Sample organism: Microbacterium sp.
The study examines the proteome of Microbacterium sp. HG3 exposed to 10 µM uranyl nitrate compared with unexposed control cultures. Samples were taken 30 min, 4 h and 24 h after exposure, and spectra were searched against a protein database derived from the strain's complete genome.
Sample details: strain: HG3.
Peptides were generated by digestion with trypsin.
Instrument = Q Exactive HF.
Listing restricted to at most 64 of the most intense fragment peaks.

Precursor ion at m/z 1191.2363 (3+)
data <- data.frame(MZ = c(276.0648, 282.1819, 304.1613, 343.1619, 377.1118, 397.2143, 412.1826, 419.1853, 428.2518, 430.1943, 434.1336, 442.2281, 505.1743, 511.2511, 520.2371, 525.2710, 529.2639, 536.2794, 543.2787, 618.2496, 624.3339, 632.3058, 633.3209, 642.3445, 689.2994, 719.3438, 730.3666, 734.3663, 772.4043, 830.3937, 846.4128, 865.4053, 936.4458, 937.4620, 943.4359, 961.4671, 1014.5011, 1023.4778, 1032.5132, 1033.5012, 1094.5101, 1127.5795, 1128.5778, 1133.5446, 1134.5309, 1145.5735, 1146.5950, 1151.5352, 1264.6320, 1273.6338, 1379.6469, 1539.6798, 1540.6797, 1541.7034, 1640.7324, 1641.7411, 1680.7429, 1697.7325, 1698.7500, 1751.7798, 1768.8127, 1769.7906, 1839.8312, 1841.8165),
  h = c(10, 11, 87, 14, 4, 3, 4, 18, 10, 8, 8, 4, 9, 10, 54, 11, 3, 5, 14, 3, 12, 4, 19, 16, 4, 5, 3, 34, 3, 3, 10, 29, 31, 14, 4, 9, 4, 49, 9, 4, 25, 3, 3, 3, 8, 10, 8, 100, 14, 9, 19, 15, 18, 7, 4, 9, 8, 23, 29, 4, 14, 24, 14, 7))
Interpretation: LSVQDVGFDALQSGTTLAAGTC(+57.02)DIGASAMTITDER
Reliability: high, 99%
PTMs: carbamidomethylation on C22 | Intensity explained: 85% | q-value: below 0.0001 | Order not fixed by the main ion series: L1-Q4, G7-D9, S13-L17, E34-R35
Fragment annotation: 276.0648 (C(+57.02)D internal), 282.1819 (b3-H2O), 304.1613 (y2), 343.1619 (VQD internal), 377.1118 (TC(+57.02)D internal), 419.1853 (y3), 428.2518 (b4), 430.1943 (SVQD internal), 434.1336 (GTC(+57.02)D internal), 442.2281 (VQDV internal), 520.2371 (y4), 525.2710 (b5-H2O), 543.2787 (b5), 624.3339 (b6-H2O), 633.3209 (y5), 642.3445 (b6), 734.3663 (y6), 865.4053 (y7), 936.4458 (y8), 943.4359 (b9-H2O), 961.4671 (b9), 1014.5011 (b10-H2O), 1023.4778 (y9), 1032.5132 (b10), 1094.5101 (y10), 1127.5795 (b11-H2O), 1128.5778 (b11-NH3), 1133.5446 (y11-H2O), 1134.5309 (y11-NH3), 1145.5735 (b11), 1151.5352 (y11), 1264.6320 (y12), 1273.6338 (b12), 1379.6469 (y13), 1539.6798 (y14), 1540.6797 (y14 iso1), 1640.7324 (y15), 1680.7429 (y16-NH3), 1697.7325 (y16), 1698.7500 (y16 iso1), 1751.7798 (y17-NH3), 1768.8127 (y17), 1839.8312 (y18)